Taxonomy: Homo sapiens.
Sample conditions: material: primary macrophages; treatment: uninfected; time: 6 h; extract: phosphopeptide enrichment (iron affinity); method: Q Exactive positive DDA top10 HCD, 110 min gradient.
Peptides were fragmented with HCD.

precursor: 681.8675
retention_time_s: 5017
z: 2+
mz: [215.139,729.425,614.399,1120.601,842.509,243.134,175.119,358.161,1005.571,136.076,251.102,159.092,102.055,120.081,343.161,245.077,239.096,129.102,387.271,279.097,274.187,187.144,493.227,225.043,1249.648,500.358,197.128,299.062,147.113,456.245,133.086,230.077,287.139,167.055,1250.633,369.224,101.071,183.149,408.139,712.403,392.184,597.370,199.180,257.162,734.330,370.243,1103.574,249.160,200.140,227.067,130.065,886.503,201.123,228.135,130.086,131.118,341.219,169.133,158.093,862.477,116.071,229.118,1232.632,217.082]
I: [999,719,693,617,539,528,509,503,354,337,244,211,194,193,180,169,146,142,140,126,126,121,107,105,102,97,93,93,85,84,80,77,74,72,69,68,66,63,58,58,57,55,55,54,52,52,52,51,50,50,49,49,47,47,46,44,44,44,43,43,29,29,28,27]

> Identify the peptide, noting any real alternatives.
1) LEDYIDNLLVR (99%)

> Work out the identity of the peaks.
immonium E 102.06; immonium Y 136.08; y1-NH3 158.09; y1 175.12; internal-NL-CO 200.14; internal-ID-CO 201.12; a2 215.14; internal-ED-CO 217.08; internal-ED-H2O 227.07; internal-NL 228.14; internal-ID 229.12; internal-DN 230.08; b2 243.13; internal-ED 245.08; internal-DY-CO 251.10; y2-NH3 257.16; y2 274.19; internal-DY 279.10; internal-NLL 341.22; internal-IDN 343.16; b3 358.16; y3-NH3 370.24; y3 387.27; internal-DYI 392.18; internal-EDY 408.14; internal-IDNL 456.25; y4 500.36; y5-NH3 597.37; y5 614.40; y6-NH3 712.40; y6 729.43; y7 842.51; y8 1005.57; y9-NH3 1103.57; y9 1120.60; y10 1249.65